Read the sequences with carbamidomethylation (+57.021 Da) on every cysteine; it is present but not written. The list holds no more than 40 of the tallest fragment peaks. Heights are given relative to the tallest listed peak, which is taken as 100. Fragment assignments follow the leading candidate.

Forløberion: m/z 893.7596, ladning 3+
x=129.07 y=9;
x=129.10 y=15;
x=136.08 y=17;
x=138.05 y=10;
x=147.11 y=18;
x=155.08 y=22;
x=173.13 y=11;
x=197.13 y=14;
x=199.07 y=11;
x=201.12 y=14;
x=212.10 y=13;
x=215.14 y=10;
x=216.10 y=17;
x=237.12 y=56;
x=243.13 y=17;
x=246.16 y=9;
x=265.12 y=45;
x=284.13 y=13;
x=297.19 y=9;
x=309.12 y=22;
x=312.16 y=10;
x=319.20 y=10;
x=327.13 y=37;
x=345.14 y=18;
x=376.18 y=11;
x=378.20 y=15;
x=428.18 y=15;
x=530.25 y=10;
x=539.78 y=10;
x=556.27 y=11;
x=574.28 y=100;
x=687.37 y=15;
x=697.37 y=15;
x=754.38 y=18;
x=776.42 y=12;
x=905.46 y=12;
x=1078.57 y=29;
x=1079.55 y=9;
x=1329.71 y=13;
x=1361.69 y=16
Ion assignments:
y2 +AR	246.16
y8	754.38
y12	1078.57
y12^2	539.78
y15 +PGE	1361.69
b2 +SI	201.12
b3-H2O	312.16
a2	173.13
Putative peptide: SIELDGTFVGAEVPGEPGGLGPGPAEAR, 0.60; alternatively anything else, 0.40

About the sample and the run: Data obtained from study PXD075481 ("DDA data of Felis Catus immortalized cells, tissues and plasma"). The sample was taken from Felis catus. Tissue homogenized in 8 M urea, reduced (TCEP), alkylated (iodoacetamide), trypsin digested, C18 cleaned; nanoLC DDA on Q Exactive HF, mostly 4 h gradients, three replicate runs per tissue. Experimental condition: material: brain tissue; health: healthy. Digestion: trypsin. Run on Q Exactive HF, fragmented with HCD.